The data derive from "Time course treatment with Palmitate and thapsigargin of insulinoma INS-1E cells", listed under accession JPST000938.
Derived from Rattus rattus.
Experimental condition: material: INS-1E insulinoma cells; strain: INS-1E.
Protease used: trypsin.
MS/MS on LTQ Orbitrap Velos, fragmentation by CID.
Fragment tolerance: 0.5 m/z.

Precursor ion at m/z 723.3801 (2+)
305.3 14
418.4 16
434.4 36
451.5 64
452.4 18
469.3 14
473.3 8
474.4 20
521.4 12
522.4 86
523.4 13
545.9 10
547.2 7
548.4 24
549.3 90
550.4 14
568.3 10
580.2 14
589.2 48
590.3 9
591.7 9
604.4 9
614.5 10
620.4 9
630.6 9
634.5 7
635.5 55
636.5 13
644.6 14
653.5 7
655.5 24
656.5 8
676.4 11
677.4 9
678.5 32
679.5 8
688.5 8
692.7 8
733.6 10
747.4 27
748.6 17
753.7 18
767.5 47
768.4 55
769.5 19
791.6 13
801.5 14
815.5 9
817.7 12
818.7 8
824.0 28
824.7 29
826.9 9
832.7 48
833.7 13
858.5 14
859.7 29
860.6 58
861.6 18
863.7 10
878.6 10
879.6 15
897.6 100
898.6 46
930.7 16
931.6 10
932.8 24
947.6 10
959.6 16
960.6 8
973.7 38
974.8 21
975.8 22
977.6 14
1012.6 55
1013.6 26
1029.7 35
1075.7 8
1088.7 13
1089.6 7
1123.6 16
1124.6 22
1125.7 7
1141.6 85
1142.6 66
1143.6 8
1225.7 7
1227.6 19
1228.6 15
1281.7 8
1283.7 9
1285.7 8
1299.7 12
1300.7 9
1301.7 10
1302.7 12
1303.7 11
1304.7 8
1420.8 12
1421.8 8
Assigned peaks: 897.6 y7 | 549.3 b2 | 768.4 y6 | 1012.6 y8 | 898.6 y7 M+1 | 434.4 b1 | 678.5 b3 | 1013.6 y8 M+1 | 655.5 y5 | 1124.6 b7 | 769.5 y6 M+1 | 959.6 b6-18 | 550.4 b2 M+1 | 469.3 y3 | 977.6 b6 | 791.6 b4 | 521.4 a2 | 878.6 b5 | 568.3 y4 | 960.6 b6-18 M+1 | 679.5 b3 M+1 | 656.5 y5 M+1 | 1125.7 b7 M+1
Likeliest peptide: (itraq8)-EDELSVFFR
Confidence: confident
Modified residues: an iTRAQ 8-plex tag on the N-terminus; Formula: C59[13C]7H100N15[15N]O20; Calculated monoisotopic mass: 1444.7505 Da; Bond coverage: 7 of 8; Neutral mass: 1444.746 Da; Stretches of unproven order: F8-R9